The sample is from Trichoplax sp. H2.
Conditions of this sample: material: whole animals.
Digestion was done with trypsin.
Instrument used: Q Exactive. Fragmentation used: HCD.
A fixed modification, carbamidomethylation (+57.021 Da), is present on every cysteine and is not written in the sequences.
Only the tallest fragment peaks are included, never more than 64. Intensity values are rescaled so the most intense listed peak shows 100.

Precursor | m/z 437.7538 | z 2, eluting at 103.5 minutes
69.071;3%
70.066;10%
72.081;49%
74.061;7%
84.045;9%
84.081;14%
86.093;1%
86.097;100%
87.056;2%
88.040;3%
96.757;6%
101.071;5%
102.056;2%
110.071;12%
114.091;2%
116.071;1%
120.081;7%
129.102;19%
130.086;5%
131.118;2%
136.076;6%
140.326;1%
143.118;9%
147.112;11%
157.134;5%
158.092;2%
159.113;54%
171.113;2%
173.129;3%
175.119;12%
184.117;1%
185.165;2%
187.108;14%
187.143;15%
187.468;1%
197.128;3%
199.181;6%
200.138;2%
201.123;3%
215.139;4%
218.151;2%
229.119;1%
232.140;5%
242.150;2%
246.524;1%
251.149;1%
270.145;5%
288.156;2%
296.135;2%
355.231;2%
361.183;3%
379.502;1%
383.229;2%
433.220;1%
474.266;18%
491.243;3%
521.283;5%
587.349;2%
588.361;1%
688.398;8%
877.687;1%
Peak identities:
y1: 175.119
y2: 232.140
y3: 361.183
y4: 474.266
y5: 587.349
y6: 688.398
b2: 187.108
b3: 288.156
y1-NH3: 158.092
b3-H2O: 270.145
b4-H2O: 383.229
a2: 159.113
internal VT-CO: 173.129
internal TI-CO: 187.143
internal TI-H2O: 197.128
internal VT: 201.123
internal TI: 215.139
Imm-V: 72.081
Imm-T: 74.061
Imm-E-H2O: 84.045
Imm-L/I: 86.097
Imm-E: 102.056
Top hit: SVTILEGR, probability 99%
Calculated mass: 873.4920 Da | Backbone bonds with an ion: 6 of 7 | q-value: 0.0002 | Precursor neutral mass: 873.493 Da | Residues whose order the peaks leave open: S1-V2